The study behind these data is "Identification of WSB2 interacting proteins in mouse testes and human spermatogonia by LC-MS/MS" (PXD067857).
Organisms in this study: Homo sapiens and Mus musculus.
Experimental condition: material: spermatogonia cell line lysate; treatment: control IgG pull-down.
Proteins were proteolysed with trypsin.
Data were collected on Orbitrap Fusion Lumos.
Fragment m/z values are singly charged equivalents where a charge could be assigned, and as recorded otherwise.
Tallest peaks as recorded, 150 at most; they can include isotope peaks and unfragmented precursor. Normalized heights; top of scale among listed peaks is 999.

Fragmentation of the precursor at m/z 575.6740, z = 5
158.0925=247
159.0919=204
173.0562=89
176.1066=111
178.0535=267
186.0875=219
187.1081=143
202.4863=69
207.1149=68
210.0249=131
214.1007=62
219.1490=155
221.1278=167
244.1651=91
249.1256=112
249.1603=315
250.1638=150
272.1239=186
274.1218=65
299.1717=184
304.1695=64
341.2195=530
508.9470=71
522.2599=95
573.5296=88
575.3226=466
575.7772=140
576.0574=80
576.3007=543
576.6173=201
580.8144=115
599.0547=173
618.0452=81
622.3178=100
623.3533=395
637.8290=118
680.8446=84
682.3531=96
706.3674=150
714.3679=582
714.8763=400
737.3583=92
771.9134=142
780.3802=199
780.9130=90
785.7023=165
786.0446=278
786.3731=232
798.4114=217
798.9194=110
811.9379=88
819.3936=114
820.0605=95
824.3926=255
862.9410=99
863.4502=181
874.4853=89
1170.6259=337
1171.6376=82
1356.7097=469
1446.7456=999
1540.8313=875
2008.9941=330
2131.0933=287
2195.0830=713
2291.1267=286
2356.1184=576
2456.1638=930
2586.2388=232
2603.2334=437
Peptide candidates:
1. GDVFTC(cam)SVMHEALH(cam)NHYTQKSISR [0.10]
2. GDVFTC(cam)SVMHEALHNH(cam)YTQKSISR [0.10]
3. GDVFTC(cam)SVMHEALHNHYTQK(cam)SISR [0.10]
These differ only in where the modification sits.
Observed mass: 2873.334 Da
Fragment matches, assuming the first: y1-17 158.0925; b2 173.0562; b3 272.1239; y11^2 714.3679; y11^2 M+1 714.8763; y20^3 819.3936; y16 2008.9941; y18 2195.0830; y20 2456.1638; y21 2603.2334